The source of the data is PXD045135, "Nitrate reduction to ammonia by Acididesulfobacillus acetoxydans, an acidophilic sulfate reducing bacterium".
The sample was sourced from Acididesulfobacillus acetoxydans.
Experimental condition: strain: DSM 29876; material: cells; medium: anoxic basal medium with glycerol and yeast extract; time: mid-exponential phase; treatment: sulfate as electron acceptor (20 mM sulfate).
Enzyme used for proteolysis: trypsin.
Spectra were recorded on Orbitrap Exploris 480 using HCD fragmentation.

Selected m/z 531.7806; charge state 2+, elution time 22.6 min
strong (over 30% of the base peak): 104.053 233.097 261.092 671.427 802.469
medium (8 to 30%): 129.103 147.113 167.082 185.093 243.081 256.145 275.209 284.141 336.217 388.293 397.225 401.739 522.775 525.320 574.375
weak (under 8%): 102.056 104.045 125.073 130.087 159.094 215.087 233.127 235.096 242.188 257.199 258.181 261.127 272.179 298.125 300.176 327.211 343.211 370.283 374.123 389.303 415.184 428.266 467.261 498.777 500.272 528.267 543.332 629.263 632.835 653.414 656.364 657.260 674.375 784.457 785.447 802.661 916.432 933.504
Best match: EMMPWLKK (99%)
Formula: C49H79N11O11S2 | Mass error: +6.1 ppm | Matched intensity: 86% | Cleavages seen: 7 of 7 | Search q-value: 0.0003 | Source protein: Ketol-acid reductoisomerase (NADP(+)) (ilvC, A0A8S0XBV1) | Order not fixed by the main ion series: none
Assigned peaks:
102.056,a1
104.053,imm M
129.103,y1-H2O
130.087,y1-NH3
147.113,y1
159.094,imm W
233.097,a2
242.188,int LK
243.081,b2-H2O
256.145,int PW-CO
257.199,y2-H2O
258.181,y2-NH3
261.092,b2
275.209,y2
284.141,int PW
336.217,y5++
370.283,y3-H2O
374.123,b3-H2O
388.293,y3
397.225,int PWL
401.739,y6++
415.184,int MPW
428.266,int WLK
467.261,y7++
522.775,precursor-H2O++
525.320,int PWLK
528.267,int MPWL
574.375,y4
657.260,b5-H2O
671.427,y5
785.447,y6-NH3
802.469,y6
933.504,y7